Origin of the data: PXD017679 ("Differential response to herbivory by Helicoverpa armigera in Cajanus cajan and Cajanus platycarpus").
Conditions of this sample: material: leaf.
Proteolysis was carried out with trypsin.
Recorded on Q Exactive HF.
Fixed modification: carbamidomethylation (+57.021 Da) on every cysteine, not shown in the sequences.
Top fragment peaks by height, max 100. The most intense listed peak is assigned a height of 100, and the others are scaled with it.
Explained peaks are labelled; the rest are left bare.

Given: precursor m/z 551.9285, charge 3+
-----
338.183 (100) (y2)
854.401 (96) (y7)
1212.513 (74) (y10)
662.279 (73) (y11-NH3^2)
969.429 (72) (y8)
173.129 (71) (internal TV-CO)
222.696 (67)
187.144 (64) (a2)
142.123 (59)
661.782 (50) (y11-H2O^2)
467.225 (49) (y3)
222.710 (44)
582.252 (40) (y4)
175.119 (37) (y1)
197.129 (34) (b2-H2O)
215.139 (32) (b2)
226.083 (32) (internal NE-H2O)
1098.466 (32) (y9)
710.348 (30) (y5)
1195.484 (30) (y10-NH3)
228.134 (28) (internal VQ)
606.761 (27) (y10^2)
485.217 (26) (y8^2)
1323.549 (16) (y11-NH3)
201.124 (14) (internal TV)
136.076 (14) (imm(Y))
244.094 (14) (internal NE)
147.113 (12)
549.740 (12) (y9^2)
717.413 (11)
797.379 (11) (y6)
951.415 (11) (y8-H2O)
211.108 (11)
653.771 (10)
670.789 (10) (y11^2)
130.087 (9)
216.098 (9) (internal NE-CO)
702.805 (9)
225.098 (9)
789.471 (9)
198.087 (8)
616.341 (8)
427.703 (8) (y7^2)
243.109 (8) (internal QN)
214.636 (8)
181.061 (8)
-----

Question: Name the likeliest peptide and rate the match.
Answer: ITVQNEDGSKDEYR
Probability correct: 99%

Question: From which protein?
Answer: rRNA 2'-O-methyltransferase fibrillarin 2 (KK1_029475, A0A151S251), residues 102 to 115.

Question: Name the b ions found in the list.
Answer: b2.

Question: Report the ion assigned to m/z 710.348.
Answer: Identity of m/z 710.348: y5 - the last 5 residues (KDEYR), charge 1+.

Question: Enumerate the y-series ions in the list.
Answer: y1, y2, y3, y4, y5, y6, y7, y8, y9, y10 and y11.